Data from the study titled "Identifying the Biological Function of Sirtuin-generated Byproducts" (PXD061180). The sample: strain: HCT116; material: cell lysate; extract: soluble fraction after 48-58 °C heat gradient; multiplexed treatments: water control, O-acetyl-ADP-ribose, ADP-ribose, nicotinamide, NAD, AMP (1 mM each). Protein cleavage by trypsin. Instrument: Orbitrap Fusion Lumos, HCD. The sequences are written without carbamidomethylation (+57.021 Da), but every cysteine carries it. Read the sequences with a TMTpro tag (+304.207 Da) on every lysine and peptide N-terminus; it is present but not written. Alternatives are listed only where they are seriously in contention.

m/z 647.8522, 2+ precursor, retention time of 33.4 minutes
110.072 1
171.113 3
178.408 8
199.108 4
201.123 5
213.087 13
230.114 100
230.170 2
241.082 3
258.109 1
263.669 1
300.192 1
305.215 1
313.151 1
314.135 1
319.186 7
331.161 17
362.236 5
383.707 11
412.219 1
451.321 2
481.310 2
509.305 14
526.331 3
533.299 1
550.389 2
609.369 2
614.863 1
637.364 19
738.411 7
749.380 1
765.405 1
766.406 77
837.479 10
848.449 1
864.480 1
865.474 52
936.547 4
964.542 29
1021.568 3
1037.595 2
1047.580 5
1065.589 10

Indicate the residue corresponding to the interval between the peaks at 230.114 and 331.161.
Difference 101.047, in line with threonine (T) (residue mass 101.048).

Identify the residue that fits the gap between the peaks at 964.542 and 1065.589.
Peak-to-peak difference 101.047; matches threonine (T), residue mass 101.048.

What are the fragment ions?
171.113 (internal TP-CO), 199.108 (internal TP), 201.123 (internal VT), 213.087 (y2-NH3), 230.114 (y2), 258.109 (internal QE), 300.192 (internal VVT), 305.215 (whole tag), 313.151 (y3-H2O), 314.135 (y3-NH3), 331.161 (y3), 362.236 (b1), 412.219 (y4-H2O), 481.310 (a2), 509.305 (b2), 609.369 (a3), 637.364 (b3), 738.411 (a4), 749.380 (b4-NH3), 766.406 (b4), 837.479 (a5), 848.449 (b5-NH3), 865.474 (b5), 936.547 (a6), 964.542 (b6), 1037.595 (a7), 1047.580 (b7-H2O), 1065.589 (b7)

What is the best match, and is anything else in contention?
{"GFQEVVTPN": "confident, 99%"}

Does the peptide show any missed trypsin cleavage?
Count: 0.

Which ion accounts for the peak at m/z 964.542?
Ion: b6. m/z: 964.542. Corresponds to the first 6 residues (GFQEVV), charge 1+.

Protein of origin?
Threonine--tRNA ligase 1, cytoplasmic (TARS1, P26639), residues 368 to 376.